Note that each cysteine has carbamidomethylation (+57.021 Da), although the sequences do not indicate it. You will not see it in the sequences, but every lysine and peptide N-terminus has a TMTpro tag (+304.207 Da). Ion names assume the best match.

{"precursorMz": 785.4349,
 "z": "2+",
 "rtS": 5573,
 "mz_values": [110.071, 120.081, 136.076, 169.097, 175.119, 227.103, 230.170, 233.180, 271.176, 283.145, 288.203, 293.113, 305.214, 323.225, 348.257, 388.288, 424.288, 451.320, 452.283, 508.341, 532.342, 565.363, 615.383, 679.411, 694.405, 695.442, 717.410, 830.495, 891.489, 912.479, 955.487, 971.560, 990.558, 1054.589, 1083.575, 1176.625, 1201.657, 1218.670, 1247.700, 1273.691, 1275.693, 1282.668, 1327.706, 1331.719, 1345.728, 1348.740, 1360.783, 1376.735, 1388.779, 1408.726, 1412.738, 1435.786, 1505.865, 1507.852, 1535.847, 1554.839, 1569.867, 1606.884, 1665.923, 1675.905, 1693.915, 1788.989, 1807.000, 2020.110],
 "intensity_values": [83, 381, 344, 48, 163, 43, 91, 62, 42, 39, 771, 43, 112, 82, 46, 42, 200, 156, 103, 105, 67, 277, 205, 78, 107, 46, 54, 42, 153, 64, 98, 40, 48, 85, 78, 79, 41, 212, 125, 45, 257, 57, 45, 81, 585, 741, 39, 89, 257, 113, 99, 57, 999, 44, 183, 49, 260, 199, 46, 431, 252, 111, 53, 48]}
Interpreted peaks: 175.12 -> y1, 288.20 -> y2, 615.38 -> y5, 971.56 -> y8, 452.28 -> b1, 955.49 -> b5, 1282.67 -> b8, 271.18 -> y2-NH3, 1054.59 -> y9-CH4SO, 891.49 -> b5-CH4SO, 990.56 -> b6-CH4SO, 1218.67 -> b8-CH4SO, 424.29 -> a1, 1569.87 -> p, 120.08 -> immonium F, 305.21 -> cleaved tag
Likeliest peptide: FM(+15.99)LQDVIDLR (prob. 50%); else FM(+15.99)LQDVLDLR (prob. 50%)

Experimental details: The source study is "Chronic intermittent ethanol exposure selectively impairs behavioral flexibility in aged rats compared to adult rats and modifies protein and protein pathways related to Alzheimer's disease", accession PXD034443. The sample originates from Rattus norvegicus. Proteins were proteolysed with trypsin. Mass spectrometer: Q Exactive HF.